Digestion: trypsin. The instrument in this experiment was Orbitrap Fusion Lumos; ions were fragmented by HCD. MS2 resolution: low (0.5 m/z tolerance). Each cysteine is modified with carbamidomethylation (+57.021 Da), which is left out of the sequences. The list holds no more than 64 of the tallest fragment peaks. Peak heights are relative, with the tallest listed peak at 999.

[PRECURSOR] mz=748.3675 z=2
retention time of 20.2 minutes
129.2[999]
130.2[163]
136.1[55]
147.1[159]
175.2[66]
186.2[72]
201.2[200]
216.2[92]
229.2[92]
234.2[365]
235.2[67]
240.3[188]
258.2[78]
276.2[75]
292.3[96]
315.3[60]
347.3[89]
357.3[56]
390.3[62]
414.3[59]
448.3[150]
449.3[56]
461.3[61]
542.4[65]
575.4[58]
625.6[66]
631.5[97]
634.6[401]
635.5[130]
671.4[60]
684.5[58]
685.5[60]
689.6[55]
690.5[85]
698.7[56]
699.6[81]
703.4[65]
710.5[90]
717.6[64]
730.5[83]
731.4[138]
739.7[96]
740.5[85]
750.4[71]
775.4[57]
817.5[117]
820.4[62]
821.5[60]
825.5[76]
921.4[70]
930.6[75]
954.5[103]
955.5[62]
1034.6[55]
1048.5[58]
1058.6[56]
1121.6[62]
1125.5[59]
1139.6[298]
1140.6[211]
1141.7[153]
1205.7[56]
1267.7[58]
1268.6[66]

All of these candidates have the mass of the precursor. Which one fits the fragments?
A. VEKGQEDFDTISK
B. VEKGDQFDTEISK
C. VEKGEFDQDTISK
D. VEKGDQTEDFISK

The answer is VEKGQEDFDTISK, option A.

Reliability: 0.99
Annotated peaks: 129.2 is y1-H2O, 147.1 is y1, 201.2 is a2, 216.2 is y2-H2O, 229.2 is b2, 234.2 is y2, 347.3 is y3, 357.3 is b3, 414.3 is b4, 448.3 is y4, 449.3 is y4 M+1, 542.4 is b5, 634.6 is y11++, 671.4 is b6, 710.5 is y6, 739.7 is precursor-H2O++, 825.5 is y7, 954.5 is y8, 955.5 is y8 M+1, 1048.5 is b9, 1139.6 is y10, 1140.6 is y10 M+1, 1267.7 is y11